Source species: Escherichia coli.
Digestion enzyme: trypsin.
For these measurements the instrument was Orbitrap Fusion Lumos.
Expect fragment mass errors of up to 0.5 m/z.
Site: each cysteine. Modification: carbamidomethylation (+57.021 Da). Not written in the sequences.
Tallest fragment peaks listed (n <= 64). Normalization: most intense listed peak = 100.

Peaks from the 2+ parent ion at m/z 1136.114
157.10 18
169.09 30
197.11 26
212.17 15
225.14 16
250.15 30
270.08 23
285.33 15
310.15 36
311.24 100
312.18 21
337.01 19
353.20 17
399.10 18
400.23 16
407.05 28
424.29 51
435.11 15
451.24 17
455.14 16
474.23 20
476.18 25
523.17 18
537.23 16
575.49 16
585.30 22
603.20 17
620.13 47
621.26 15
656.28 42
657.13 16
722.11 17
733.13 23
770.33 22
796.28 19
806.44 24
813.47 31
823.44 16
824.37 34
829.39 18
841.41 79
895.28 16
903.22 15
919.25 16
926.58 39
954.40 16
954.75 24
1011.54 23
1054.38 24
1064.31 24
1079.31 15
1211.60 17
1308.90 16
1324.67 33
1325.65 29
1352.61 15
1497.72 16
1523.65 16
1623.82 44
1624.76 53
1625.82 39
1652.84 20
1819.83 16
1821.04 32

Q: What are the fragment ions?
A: 310.15 is y2+ +YK, 424.29 is y3+ +N, 523.17 is y4+ +V, 620.13 is y5+ +P, 919.25 is y8+ +NGQ, 270.08 is b2+ +RL, 585.30 is b5+ +TTI, 656.28 is b6+ +A, 770.33 is b7+ +N, 841.41 is b8+ +A, 954.75 is b9+ +L, 1011.54 is b10+ +G, 1352.61 is b13+ +NNI, 1523.65 is b15+ +NG, 407.05 is y3-NH3+, 603.20 is y5-NH3+, 353.20 is b3-H2O+, 455.14 is b4-NH3+, 823.44 is b8-H2O+, 824.37 is b8-NH3+, 813.47 is a8+, 926.58 is a9+, 1211.60 is a12+, 621.26 is y5+ isotope, 657.13 is b6+ isotope

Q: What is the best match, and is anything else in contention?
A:
- RLTTIANALGNNINGQPVNYK (very strong)